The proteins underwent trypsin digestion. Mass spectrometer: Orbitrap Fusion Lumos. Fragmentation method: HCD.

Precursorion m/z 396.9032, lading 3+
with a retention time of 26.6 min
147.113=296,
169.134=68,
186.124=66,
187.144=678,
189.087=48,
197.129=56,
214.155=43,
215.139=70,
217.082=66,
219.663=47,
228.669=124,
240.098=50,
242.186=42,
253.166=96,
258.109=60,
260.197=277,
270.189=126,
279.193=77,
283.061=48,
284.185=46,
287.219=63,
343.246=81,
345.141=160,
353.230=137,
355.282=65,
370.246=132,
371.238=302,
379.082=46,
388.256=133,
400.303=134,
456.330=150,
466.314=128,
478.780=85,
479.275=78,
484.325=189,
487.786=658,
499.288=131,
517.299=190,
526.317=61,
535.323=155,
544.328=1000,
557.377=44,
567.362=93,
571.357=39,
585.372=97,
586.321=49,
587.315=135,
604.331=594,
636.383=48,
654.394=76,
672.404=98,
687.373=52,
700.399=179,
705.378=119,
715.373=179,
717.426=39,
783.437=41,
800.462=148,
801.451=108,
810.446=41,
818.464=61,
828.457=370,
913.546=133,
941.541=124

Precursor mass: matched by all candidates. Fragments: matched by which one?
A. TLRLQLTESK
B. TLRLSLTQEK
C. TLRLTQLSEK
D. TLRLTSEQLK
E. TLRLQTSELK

Option D: TLRLTSEQLK. Matched b and y ions by option: 9 for A, 11 for B, 12 for C, 16 for D and 11 for E.

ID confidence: 99%
Peak annotations:
| m/z | ion |
|---|---|
| 147.113 | y(1) |
| 186.124 | b(3)^2 |
| 187.144 | a(2) |
| 189.087 | internal TS |
| 197.129 | b(2)-H2O |
| 215.139 | b(2) |
| 217.082 | internal SE |
| 240.098 | internal EQ-H2O |
| 242.186 | y(2)-H2O |
| 258.109 | internal EQ |
| 260.197 | y(2) |
| 284.185 | b(5)-H2O^2 |
| 343.246 | a(3) |
| 345.141 | internal SEQ |
| 353.230 | b(3)-H2O |
| 370.246 | y(3)-H2O |
| 371.238 | b(3) |
| 388.256 | y(3) |
| 456.330 | a(4) |
| 466.314 | b(4)-H2O |
| 478.780 | y(8)-H2O^2 |
| 479.275 | y(8)-NH3^2 |
| 484.325 | b(4) |
| 487.786 | y(8)^2 |
| 499.288 | y(4)-H2O |
| 517.299 | y(4) |
| 535.323 | y(9)-H2O^2 |
| 544.328 | y(9)^2 |
| 557.377 | a(5) |
| 567.362 | b(5)-H2O |
| 585.372 | b(5) |
| 586.321 | y(5)-H2O |
| 604.331 | y(5) |
| 654.394 | b(6)-H2O |
| 672.404 | b(6) |
| 687.373 | y(6)-H2O |
| 705.378 | y(6) |
| 783.437 | b(7)-H2O |
| 801.451 | b(7) |
| 818.464 | y(7) |